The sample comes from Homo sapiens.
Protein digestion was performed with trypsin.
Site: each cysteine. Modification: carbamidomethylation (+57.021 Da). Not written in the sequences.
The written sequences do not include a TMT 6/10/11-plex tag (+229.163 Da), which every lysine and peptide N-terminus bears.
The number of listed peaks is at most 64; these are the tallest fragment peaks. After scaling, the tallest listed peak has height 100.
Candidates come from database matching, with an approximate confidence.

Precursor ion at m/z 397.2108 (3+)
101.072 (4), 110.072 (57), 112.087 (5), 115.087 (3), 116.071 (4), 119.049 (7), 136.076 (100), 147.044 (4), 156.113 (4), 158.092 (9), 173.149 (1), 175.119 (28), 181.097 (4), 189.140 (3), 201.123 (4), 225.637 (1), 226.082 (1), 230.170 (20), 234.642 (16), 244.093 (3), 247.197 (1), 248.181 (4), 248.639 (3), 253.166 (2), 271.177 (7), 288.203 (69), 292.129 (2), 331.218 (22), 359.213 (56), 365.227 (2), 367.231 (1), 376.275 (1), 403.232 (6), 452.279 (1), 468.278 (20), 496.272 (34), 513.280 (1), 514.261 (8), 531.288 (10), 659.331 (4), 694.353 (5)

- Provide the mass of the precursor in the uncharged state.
  By the relation M = (m/z − 1.00728) × 3, M is 1188.611 Da.

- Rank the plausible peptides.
  EHYQDLR - very high

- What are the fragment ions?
  136.076: immonium Y, 288.203: y2, 110.072: immonium H, 359.213: b1, 496.272: b2, 175.119: y1, 331.218: a1, 230.170: whole tag, 468.278: a2, 531.288: y4, 158.092: y1-NH3, 514.261: y4-NH3, 271.177: y2-NH3, 403.232: y3, 694.353: y5, 112.087: immonium R-NH3, 659.331: b3, 101.072: immonium Q, 248.639: b2(2+), 244.093: internal QD, 292.129: internal YQ, 513.280: y4-H2O

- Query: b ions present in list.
  b1, b2 and b3.

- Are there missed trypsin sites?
  No.

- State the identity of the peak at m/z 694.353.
  You are looking at y5 at m/z 694.353, which corresponds to the last 5 residues (YQDLR), charge 1+.